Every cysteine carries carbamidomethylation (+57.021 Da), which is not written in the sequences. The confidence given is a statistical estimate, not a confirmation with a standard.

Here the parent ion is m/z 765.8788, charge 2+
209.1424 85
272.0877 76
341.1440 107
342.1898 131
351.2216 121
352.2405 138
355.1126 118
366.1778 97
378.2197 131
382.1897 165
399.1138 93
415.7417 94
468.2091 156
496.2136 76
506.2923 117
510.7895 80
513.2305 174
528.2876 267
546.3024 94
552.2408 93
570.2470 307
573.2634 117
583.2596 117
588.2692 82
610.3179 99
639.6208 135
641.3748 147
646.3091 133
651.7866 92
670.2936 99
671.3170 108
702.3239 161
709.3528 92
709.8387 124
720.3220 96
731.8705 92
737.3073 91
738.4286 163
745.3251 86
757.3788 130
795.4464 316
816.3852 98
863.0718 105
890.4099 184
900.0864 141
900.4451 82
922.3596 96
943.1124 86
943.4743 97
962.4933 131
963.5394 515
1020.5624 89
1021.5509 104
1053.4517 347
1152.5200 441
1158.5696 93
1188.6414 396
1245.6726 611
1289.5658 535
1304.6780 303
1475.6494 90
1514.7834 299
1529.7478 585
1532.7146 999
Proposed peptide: KIHVYGYSMGYGR
Confidence: high, 99%
Other possibilities: n/a
Molecular formula: C70H103N19O18S
Precursor error: -1.2 ppm
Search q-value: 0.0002
Source protein: 14 kDa phosphohistidine phosphatase (Phpt1, Q9DAK9)
Neutral mass: 1529.743 Da
Peaks accounted for:
209.1424 85 n/a
272.0877 76 n/a
341.1440 107 n/a
342.1898 131 n/a
351.2216 121 n/a
352.2405 138 n/a
355.1126 118 n/a
366.1778 97 n/a
378.2197 131 n/a
382.1897 165 n/a
399.1138 93 n/a
415.7417 94 n/a
468.2091 156 n/a
496.2136 76 n/a
506.2923 117 n/a
510.7895 80 n/a
513.2305 174 n/a
528.2876 267 n/a
546.3024 94 n/a
552.2408 93 n/a
570.2470 307 n/a
573.2634 117 n/a
583.2596 117 y5
588.2692 82 n/a
610.3179 99 n/a
639.6208 135 n/a
641.3748 147 b5
646.3091 133 n/a
651.7866 92 n/a
670.2936 99 y6
671.3170 108 n/a
702.3239 161 n/a
709.3528 92 n/a
709.8387 124 n/a
720.3220 96 n/a
731.8705 92 n/a
737.3073 91 n/a
738.4286 163 n/a
745.3251 86 n/a
757.3788 130 precursor-NH3++
795.4464 316 n/a
816.3852 98 n/a
863.0718 105 n/a
890.4099 184 n/a
900.0864 141 n/a
900.4451 82 n/a
922.3596 96 n/a
943.1124 86 n/a
943.4743 97 n/a
962.4933 131 n/a
963.5394 515 n/a
1020.5624 89 n/a
1021.5509 104 n/a
1053.4517 347 y9
1152.5200 441 y10
1158.5696 93 n/a
1188.6414 396 n/a
1245.6726 611 n/a
1289.5658 535 y11
1304.6780 303 n/a
1475.6494 90 n/a
1514.7834 299 n/a
1529.7478 585 n/a
1532.7146 999 n/a

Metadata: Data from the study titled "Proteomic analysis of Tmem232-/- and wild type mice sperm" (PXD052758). This sample is of Mus musculus origin. The protease here was trypsin. The instrument was timsTOF Pro. Peaks come from MaxQuant's processed lists, in which most multiply charged fragments are given as 1+.